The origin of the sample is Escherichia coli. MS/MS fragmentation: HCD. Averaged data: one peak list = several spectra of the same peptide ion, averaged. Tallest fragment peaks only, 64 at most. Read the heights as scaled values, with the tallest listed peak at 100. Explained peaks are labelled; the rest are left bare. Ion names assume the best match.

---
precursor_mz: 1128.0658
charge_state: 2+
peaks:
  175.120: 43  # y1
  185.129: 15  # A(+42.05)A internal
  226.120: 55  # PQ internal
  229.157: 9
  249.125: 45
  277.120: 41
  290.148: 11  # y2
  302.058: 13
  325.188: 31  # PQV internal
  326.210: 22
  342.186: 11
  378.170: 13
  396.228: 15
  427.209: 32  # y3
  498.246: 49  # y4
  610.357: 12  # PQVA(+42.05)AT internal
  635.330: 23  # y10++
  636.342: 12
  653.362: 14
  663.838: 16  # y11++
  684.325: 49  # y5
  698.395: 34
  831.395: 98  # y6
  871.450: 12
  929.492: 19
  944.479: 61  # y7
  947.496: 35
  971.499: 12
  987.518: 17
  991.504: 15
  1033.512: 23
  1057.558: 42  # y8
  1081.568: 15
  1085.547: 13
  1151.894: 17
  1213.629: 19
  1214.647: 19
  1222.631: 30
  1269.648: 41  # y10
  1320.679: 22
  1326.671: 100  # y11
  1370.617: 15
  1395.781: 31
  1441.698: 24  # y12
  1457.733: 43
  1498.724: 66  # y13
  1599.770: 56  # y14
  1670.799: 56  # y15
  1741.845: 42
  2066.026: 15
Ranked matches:
- FPQVA(+42.05)ATGDGPDIIFWAHDR	almost certain, 99%
Modified residues: trimethylation on A5
Monoisotopic mass: 2254.1171 Da
Matched intensity: 58%
Bonds covered: 14 of 19
Protein: Maltose/maltodextrin-binding periplasmic protein (malE, P0AEX9)
Order taken from the database: F1-A5, P11-D12